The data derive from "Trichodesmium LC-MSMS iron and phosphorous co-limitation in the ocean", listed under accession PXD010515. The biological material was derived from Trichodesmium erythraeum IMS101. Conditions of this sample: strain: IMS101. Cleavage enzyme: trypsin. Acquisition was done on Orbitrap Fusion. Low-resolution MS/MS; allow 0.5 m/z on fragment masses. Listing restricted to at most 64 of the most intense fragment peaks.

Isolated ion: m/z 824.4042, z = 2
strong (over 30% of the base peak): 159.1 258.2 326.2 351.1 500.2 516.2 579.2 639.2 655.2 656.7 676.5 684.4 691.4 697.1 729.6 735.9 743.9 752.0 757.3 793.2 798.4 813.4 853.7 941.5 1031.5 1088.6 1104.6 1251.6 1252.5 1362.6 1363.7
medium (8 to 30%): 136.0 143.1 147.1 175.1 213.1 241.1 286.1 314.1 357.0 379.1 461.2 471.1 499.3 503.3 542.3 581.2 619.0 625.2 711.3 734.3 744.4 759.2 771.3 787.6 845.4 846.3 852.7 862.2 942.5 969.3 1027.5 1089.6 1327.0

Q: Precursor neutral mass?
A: 1646.794 Da, found by subtracting 1.00728 from the m/z and multiplying the difference by 2.

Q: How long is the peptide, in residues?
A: 13 amino acid residues.

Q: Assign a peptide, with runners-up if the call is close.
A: WVEEYQEALPVER (0.99)

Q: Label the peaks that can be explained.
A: 136.0 [imm Y], 175.1 [y1], 258.2 [a2], 286.1 [b2], 471.1 [y8 2+], 500.2 [y4], 516.2 [a4], 684.4 [y6], 813.4 [y7], 941.5 [y8], 942.5 [y8 13C], 1104.6 [y9], 1362.6 [y11], 1363.7 [y11 13C]

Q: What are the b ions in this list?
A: b2.